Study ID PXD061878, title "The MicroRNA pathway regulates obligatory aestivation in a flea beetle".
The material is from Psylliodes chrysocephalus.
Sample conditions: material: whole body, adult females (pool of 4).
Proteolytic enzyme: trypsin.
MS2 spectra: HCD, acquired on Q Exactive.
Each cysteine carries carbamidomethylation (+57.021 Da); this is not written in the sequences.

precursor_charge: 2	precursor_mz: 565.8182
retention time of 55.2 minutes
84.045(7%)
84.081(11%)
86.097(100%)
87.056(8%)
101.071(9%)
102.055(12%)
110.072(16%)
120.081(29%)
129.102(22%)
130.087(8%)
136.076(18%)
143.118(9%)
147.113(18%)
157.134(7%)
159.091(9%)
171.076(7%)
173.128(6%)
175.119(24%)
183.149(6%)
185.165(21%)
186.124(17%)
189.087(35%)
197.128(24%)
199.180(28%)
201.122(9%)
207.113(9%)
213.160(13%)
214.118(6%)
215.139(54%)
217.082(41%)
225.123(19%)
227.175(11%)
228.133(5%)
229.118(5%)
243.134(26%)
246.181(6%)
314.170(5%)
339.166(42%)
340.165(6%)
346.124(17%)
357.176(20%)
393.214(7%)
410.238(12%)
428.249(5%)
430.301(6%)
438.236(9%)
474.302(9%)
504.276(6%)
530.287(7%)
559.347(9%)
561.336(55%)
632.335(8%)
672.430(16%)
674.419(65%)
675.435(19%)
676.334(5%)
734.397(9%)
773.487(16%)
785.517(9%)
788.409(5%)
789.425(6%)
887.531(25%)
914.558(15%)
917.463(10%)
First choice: SEELLEALVK
Probability correct: 0.99
Mods: none
Monoisotopic mass: 1129.6231 Da
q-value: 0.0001
From protein: Proteasome-associated protein ECM29 homolog (PSYICH_LOCUS12830, A0A9P0D5U3)
Taxon: Psylliodes chrysocephalus
What each peak is:
mz,ion
147.113,y1
246.181,y2
430.301,y4
559.347,y5
672.430,y6
785.517,y7
914.558,y8
217.082,b2
346.124,b3
129.102,y1-18
130.087,y1-17
189.087,a2
314.170,int(LEA)
84.045,Imm-E-18
84.081,Imm-K-17
86.097,Imm-L/I
102.055,Imm-E